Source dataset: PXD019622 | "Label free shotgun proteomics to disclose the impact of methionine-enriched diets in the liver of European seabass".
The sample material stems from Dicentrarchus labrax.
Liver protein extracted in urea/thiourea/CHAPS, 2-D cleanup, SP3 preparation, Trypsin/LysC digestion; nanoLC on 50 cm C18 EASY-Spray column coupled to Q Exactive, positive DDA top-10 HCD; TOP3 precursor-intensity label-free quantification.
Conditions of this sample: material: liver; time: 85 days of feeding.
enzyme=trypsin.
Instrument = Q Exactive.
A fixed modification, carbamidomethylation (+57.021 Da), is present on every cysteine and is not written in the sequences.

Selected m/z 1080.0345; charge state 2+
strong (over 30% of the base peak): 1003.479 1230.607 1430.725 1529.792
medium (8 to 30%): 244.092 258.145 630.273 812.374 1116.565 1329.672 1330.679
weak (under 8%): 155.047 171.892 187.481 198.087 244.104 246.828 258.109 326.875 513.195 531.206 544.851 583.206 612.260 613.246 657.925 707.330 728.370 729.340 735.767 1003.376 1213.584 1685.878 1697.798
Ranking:
1) DQETGVVTVNLPQAGSTSAER 0.99
Mods: none; Molecular formula: C88H147N27O36; Monoisotopic mass: 2158.0502 Da; Intensity explained: 85%; Taxon: Dicentrarchus labrax
Fragment assignments:
- y(7), 707.330
- y(10), 1003.479
- y(11), 1116.565
- y(12), 1230.607
- y(13), 1329.672
- y(14), 1430.725
- y(15), 1529.792
- y(17), 1685.878
- b(2), 244.092
- b(5), 531.206
- b(6), 630.273
- b(7), 729.340
- y(12)-NH3, 1213.584
- b(5)-H2O, 513.195
- b(6)-H2O, 612.260
- b(6)-NH3, 613.246
- b(8)-H2O, 812.374
- QE internal, 258.109
- TGV internal, 258.145
- y(13) M+1, 1330.679